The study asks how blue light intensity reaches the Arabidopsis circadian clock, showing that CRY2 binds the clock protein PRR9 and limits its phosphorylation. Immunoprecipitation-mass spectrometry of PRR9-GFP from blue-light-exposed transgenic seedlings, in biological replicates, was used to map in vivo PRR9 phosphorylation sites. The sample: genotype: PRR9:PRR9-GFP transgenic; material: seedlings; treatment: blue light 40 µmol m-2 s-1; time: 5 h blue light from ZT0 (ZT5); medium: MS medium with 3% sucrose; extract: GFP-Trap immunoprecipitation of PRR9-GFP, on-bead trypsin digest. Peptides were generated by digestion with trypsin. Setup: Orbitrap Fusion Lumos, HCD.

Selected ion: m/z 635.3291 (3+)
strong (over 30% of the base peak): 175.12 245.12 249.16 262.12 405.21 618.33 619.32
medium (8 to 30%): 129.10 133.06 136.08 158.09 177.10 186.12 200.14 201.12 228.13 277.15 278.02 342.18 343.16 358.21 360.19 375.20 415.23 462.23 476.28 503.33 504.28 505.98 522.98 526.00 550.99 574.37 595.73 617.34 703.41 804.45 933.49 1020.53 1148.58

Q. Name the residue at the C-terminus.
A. Arginine, written R.

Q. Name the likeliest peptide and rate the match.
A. GKDVQEVQSETEATVKR
Match confidence: 0.99

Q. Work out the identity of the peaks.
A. 158.09 is y1-NH3+, 175.12 is y1+, 186.12 is b2+, 343.16 is internal DVQ, 503.33 is y4+, 574.37 is y5+, 703.41 is y6+, 804.45 is y7+, 933.49 is y8+, 1020.53 is y9+, 1148.58 is y10+

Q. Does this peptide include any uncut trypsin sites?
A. No cut occurred after K2 and K16, so the count is 2.